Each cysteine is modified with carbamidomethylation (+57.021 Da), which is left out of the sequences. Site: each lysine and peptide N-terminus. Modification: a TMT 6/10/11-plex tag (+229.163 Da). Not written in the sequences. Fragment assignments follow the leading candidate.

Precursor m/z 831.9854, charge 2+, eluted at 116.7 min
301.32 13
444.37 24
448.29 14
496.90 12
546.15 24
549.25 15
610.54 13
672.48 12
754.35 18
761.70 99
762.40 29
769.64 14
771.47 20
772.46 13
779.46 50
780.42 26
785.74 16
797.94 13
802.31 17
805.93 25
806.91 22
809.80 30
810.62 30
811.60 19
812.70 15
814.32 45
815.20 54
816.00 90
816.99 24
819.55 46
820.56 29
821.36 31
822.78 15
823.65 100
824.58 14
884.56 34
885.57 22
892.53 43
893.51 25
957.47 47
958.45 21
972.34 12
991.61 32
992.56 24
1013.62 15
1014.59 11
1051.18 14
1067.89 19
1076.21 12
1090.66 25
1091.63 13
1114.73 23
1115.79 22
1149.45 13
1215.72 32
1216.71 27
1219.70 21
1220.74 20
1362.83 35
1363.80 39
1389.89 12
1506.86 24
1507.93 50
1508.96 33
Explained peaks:
y4 444.37
y6 672.48
y7 771.47
y8 884.56
y9 1013.62
y10 1114.73
y11 1215.72
y12 1362.83
b1 301.32
b2 448.29
b3 549.25
b5 779.46
b6 892.53
b7 991.61
b8 1090.66
b9 1219.70
b11 1389.89
b5 iso1 780.42
y8 iso1 885.57
b6 iso1 893.51
b7 iso1 992.56
y9 iso1 1014.59
b8 iso1 1091.63
y11 iso1 1216.71
b9 iso1 1220.74
Match: AFTTELVVEAVVR (prob. 0.99)
Chemical formula: C73[13C]4H128N17[15N]O22
Calculated mass: 1661.9555 Da
Precursor error: +0.4 ppm
Bond coverage: 10 of 12
From protein: Coiled-coil domain-containing protein 22 (CCDC22, O60826)
Location: 28-40
Observed mass: 1661.956 Da

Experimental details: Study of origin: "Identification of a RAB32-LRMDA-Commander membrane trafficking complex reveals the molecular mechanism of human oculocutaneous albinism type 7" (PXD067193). The sample was obtained from Homo sapiens. The sample: material: GFP-trap pulldown from cultured cells; treatment: GFP-trap pull-down; method: TMT 10plex, high-pH fractionated, SPS-MS3, Proteome Discoverer result file. The protein sample was treated with trypsin for digestion. Fragment ions were generated by CID. Expect fragment mass errors of up to 0.5 m/z.